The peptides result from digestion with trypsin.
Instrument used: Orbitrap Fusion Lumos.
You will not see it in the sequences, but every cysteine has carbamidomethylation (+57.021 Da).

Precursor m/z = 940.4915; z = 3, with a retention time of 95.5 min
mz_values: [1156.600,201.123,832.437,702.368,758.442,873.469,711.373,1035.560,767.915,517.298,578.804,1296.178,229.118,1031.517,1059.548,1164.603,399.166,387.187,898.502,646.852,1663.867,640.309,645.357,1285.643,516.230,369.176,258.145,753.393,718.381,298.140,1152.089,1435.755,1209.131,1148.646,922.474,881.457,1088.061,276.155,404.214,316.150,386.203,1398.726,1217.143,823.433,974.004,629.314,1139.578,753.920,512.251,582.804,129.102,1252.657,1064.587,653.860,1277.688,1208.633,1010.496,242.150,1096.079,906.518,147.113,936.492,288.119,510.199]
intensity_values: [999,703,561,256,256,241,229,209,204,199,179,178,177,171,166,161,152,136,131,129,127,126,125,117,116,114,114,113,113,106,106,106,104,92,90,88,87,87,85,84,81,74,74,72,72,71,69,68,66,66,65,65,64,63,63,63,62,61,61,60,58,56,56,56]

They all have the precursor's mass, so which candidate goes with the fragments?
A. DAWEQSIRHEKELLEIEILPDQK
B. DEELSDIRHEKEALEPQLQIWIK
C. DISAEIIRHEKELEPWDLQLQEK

DISAEIIRHEKELEPWDLQLQEK, candidate C. Matched b and y fragment ions: 1 for A, 2 for B and 35 for C.

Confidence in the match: confident, 99%
Peak assignments:
y(1)-H2O 129.102
y(1) 147.113
a(2) 201.123
b(2) 229.118
int(LQ) 242.150
y(2)-H2O 258.145
y(2) 276.155
int(SAE) 288.119
b(3)-H2O 298.140
b(3) 316.150
b(4)-H2O 369.176
y(3)-H2O 386.203
b(4) 387.187
int(PWD) 399.166
y(3) 404.214
int(PWDL) 512.251
b(5) 516.230
y(4) 517.298
y(9)++ 578.804
b(10)++ 582.804
b(6) 629.314
int(PWDLQ) 640.309
y(5) 645.357
b(11)++ 646.852
b(12)-H2O++ 702.368
b(12)++ 711.373
int(PWDLQL) 753.393
y(6) 758.442
b(13)++ 767.915
b(14)-H2O++ 823.433
b(14)++ 832.437
y(7) 873.469
b(8) 898.502
b(16)++ 974.004
b(17)++ 1031.517
b(9) 1035.560
y(8) 1059.548
b(18)++ 1088.061
y(17)++ 1096.079
y(9)-NH3 1139.578
b(19)++ 1152.089
y(9) 1156.600
b(10) 1164.603
b(20)++ 1208.633
b(20)++ M+1 1209.131
y(19)++ 1217.143
y(20)++ 1252.657
y(10) 1285.643
y(21)++ 1296.178
y(11) 1398.726
b(14) 1663.867